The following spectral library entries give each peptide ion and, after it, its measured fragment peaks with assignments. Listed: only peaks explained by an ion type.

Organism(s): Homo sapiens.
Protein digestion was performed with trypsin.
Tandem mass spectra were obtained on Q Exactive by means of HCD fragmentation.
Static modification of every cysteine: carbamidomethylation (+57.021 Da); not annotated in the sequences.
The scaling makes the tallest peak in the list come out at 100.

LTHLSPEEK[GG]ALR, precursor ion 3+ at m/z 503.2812
102.056 38 imm. E
110.072 100 imm. H
175.119 85 y1
187.144 71 a2
215.139 36 b2
288.203 36 y2
352.199 48 b3
359.241 86 y3
478.762 28 y7^2
552.316 41 b5
601.380 37 y4
730.422 29 y5
Certainty: near certain

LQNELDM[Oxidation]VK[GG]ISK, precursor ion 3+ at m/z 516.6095
101.072 21 imm. Q
102.056 23 imm. E
129.103 100 y1-H2O
130.087 46 y1-NH3
147.113 72 y1
225.123 35 b2-NH3
234.145 67 y2
242.150 47 b2
347.229 33 y3
589.369 47 y4
688.433 19 y5
Certainty: near certain